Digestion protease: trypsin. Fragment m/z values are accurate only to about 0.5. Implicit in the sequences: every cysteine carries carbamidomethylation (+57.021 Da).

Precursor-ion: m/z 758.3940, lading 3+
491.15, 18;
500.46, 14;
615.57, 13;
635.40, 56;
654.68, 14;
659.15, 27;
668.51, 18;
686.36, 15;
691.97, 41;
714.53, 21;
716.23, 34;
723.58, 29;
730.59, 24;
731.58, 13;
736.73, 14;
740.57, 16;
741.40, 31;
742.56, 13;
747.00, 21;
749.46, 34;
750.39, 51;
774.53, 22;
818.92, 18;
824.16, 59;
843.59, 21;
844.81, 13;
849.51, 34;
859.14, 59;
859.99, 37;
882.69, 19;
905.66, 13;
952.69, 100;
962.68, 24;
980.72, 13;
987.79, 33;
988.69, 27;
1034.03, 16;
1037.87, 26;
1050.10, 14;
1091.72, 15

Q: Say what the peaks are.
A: [(500.46, "y4"), (615.57, "y5"), (730.59, "y6"), (843.59, "y7"), (980.72, "y8"), (723.58, "y13 2+"), (859.14, "y16 2+"), (635.40, "y17 3+"), (987.79, "y18 2+"), (691.97, "y19 3+"), (716.23, "b14 2+"), (1050.10, "b20 2+"), (731.58, "y6 M+1")]

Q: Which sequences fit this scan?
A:
#1 AEVAWAVTHEGAAHLDDVLLR: confident, 99%

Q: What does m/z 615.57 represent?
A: m/z 615.57: y5, the last 5 residues (DVLLR), charge 1+.

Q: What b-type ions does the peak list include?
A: b14 and b20.

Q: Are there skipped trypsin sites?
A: There are none.

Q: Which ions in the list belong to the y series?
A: y4, y5, y6, y7, y8, y13, y16, y17, y18 and y19.